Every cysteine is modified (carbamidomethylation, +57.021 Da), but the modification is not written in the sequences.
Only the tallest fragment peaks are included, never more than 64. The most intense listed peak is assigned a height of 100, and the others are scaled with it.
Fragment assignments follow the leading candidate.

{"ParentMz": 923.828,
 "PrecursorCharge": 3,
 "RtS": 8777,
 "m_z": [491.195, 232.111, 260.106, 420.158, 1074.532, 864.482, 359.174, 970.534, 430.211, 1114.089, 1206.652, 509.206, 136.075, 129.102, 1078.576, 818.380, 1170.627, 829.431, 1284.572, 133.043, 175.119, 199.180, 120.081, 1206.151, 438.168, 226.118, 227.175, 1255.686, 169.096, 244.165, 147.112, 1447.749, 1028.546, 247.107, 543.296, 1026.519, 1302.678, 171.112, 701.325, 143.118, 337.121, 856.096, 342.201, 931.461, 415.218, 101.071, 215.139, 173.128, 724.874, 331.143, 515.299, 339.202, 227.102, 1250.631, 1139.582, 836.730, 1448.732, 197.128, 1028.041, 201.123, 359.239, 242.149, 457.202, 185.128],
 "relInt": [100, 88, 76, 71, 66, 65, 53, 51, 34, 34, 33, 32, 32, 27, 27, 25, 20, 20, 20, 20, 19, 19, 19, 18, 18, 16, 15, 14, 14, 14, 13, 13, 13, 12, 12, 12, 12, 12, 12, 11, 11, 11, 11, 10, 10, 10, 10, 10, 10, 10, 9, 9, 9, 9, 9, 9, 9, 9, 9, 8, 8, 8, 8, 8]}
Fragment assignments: 133.043 -> a1+, 175.119 -> y1+, 232.111 -> a2+, 260.106 -> b2+, 359.174 -> b3+, 359.239 -> y3+, 430.211 -> b4+, 515.299 -> a5+, 543.296 -> b5+, 818.380 -> y7+, 931.461 -> y8+, 970.534 -> y18++, 1028.041 -> y19++, 1028.546 -> y19++ 13C, 1078.576 -> y20++, 1114.089 -> y21++, 1170.627 -> y22++, 1206.151 -> y23++, 1206.652 -> y23++ 13C, 1250.631 -> b12-NH3+, 1255.686 -> y24++, 1302.678 -> y12+
Call: CVVALATDPNILSLSGKVLPSCDLAR [0.90]
Modified residues: only the fixed ones | Chemical formula: C119H205N33O38S2 | Monoisotopic mass: 2768.4565 Da | Backbone bonds with an ion: 12 of 25 | From protein: Dehydrogenase/reductase SDR family member 1 (DHRS1, Q96LJ7) | Location: 235-260 | Organism: Homo sapiens

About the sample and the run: Sampled organism(s): Homo sapiens. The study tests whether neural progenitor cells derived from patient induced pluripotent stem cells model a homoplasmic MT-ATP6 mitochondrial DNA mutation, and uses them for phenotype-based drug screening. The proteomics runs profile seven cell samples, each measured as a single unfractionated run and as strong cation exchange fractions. Experimental condition: method: strong cation exchange fractionation; extract: strong cation exchange peptide fraction; fraction: SCX fraction X. Digestion was done with trypsin. Frag. method: HCD.